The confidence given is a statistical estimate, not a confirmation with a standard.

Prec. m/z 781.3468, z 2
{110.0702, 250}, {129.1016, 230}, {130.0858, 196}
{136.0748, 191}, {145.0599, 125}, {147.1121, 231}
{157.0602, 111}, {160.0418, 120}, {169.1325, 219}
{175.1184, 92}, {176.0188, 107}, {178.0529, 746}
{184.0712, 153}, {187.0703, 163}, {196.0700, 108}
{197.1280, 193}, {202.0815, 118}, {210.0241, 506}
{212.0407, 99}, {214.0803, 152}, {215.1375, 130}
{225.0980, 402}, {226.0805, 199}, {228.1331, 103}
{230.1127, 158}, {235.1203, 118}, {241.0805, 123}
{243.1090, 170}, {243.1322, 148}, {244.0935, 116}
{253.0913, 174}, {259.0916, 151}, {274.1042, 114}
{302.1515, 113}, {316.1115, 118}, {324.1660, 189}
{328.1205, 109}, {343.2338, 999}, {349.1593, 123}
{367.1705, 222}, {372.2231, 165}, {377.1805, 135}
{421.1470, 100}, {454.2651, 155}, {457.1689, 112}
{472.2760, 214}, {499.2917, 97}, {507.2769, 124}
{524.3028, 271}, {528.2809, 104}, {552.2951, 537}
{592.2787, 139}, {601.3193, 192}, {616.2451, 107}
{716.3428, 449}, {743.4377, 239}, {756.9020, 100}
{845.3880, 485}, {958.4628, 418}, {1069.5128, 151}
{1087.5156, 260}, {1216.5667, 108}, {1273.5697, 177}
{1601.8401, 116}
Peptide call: GGSSGEELEDEEPVK (0.99)
Modifications: none
Calculated mass: 1560.6791 Da
Precursor mass error: -0.1 ppm
Protein: Hepatoma-derived growth factor-related protein 2 (Hdgfl2, Q3UMU9)
Location: 364-378
Protein's organism: Mus musculus
Neutral mass: 1560.679 Da
Order taken from the database: G1-S3, P13-V14
Ion assignments:
129.1016  y1-H2O
130.0858  y1-NH3
147.1121  y1
184.0712  b3-H2O
202.0815  b3
274.1042  int SGE
316.1115  int GEE
328.1205  b5-H2O
343.2338  y3
454.2651  y4-H2O
457.1689  b6-H2O
472.2760  y4
601.3193  y5
716.3428  y6
845.3880  y7
958.4628  y8
1069.5128  y9-H2O
1087.5156  y9
1216.5667  y10
1273.5697  y11

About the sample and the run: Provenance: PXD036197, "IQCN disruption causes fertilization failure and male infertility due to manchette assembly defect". Taxonomy: Mus musculus. The sample: strain: C57BL/6J; material: testis; time: 8 weeks of age; extract: calmodulin immunoprecipitation eluate. Digestion enzyme: trypsin. Spectra were acquired on Q Exactive HF. These are deconvoluted peaks, so an ion of higher charge, the precursor included, can appear at its 1+ m/z.